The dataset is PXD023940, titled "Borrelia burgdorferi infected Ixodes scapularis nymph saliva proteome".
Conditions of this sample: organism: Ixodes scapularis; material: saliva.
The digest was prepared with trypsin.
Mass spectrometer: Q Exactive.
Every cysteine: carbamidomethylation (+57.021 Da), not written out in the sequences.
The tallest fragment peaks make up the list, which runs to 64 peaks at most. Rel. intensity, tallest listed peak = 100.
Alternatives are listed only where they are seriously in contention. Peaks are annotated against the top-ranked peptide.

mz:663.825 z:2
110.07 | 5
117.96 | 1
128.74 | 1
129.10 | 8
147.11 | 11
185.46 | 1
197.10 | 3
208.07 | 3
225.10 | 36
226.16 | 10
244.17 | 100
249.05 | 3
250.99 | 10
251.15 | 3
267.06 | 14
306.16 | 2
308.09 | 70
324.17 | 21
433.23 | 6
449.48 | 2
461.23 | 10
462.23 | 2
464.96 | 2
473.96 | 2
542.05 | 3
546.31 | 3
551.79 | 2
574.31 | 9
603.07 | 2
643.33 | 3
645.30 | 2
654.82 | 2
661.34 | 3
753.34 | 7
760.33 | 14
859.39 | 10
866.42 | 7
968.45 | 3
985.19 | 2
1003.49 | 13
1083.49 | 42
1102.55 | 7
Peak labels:
147.11 y1 +K
244.17 y2 +P
753.34 y7
866.42 y8 +L
1003.49 y9 +H
1102.55 y10 +V
551.79 y10^2
225.10 b2 +SH
324.17 b3 +V
461.23 b4 +H
574.31 b5 +L
661.34 b6 +S
968.45 b9 +SGY
1083.49 b10 +D
129.10 y1-H2O
226.16 y2-H2O
306.16 b3-H2O
643.33 b6-H2O
197.10 a2
433.23 a4
546.31 a5
654.82 precursor-H2O^2
251.15 internal-HL
110.07 imm H
Ranked matches:
1) SHVHLSSGYDPK - 0.99
Elemental formula: C58H87N17O19
Bond coverage: 8 of 11
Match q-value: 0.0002
Protein match: Hemelipoglycoprotein, putative (IscW_ISCW021709, B7Q406)
Location: 658-669
Stretches of unproven order: S1-H2, S7-Y9